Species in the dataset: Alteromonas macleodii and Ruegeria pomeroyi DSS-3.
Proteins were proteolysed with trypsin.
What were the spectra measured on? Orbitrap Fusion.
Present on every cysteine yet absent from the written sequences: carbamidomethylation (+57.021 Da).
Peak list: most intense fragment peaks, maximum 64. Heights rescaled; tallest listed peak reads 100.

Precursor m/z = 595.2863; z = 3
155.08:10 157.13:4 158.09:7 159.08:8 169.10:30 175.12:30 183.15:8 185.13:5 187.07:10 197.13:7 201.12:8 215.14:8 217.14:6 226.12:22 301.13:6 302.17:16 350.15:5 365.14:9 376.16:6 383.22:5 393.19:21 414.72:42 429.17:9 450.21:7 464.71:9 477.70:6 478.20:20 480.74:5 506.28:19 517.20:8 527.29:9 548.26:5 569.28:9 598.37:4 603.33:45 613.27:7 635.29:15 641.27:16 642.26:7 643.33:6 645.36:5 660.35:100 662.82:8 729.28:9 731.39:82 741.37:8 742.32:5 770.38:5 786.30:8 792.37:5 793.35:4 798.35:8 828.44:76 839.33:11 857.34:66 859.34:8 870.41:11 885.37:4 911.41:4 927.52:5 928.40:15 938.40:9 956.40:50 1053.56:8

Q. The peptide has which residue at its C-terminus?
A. Arginine, written R.

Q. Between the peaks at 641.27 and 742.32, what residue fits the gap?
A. Subtraction gives 101.05, which matches the residue mass of threonine (T) (101.05).

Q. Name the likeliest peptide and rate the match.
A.
1. AGPDHYTDVPAGPLSMR - 99%

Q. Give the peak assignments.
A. y1 at 175.12, y3 at 393.19, y4 at 506.28, y5 at 603.33, y5 2+ at 302.17, y6 at 660.35, y7 at 731.39, y8 at 828.44, y8 2+ at 414.72, b3 at 226.12, b5 at 478.20, b6 at 641.27, b7 at 742.32, b8 at 857.34, b8 2+ at 429.17, b9 at 956.40, y1-NH3 at 158.09, y3-NH3 at 376.16, b8-H2O at 839.33, b9-H2O at 938.40, a5 at 450.21, a6 at 613.27, int GP at 155.08, int PA at 169.10, int VP at 197.13, int LS at 201.12, int HY at 301.13, int PDH at 350.15, int DHYT at 517.20, int PDHYTD at 729.28